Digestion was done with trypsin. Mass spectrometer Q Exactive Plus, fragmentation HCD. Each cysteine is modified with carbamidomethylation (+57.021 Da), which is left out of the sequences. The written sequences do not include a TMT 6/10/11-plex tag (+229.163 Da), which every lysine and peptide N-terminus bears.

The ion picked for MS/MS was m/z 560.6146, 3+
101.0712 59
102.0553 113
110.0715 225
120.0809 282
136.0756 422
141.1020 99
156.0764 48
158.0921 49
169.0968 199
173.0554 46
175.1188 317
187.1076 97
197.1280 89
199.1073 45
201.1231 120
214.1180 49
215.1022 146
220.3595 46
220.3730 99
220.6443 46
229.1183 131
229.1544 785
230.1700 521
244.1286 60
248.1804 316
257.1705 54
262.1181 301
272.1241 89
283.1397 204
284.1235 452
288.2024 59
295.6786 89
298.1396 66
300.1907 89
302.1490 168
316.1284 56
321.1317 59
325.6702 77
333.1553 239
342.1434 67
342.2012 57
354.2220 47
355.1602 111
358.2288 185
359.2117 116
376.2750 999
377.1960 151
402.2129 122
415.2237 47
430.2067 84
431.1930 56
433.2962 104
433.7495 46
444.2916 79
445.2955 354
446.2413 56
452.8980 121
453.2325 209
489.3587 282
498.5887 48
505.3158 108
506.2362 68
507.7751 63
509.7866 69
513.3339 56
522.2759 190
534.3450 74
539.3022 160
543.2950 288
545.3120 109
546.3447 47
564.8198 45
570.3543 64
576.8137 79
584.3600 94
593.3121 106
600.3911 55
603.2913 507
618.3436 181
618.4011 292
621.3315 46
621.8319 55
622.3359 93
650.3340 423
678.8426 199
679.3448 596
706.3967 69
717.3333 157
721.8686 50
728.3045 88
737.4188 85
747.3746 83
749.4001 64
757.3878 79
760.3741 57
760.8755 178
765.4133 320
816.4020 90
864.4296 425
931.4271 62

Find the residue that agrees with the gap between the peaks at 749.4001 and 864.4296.
gap=115.0295; residue=aspartate (D); residue mass=115.0269

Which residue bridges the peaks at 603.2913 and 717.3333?
Delta = 114.0420; match: asparagine (N) (residue mass 114.0429).

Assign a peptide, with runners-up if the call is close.
EYQVDVNPEAMR (0.99)

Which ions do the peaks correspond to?
  101.0712 imm. Q
  102.0553 imm. E
  136.0756 imm. Y
  158.0921 y1-NH3
  175.1188 y1
  230.1700 intact tag
  298.1396 int(PEA)
  302.1490 y5²⁺
  359.2117 b1
  377.1960 y3
  506.2362 y4
  522.2759 b2
  603.2913 y5
  622.3359 a3
  650.3340 b3
  717.3333 y6
  749.4001 b4
  816.4020 y7
  864.4296 b5
  931.4271 y8

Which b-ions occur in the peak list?
b1, b2, b3, b4 and b5.

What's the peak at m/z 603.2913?
Ion: y5. m/z: 603.2913. Corresponds to the last 5 residues (PEAMR), charge 1+.

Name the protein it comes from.
AcrB/AcrD/AcrF family protein (E8L03_18590, A0ABX6NJI0), residues 217 to 228 (not unique: other genes encoding it, 1).

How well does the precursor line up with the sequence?
The m/z calculates to 560.6135, so the error is +1.9 ppm.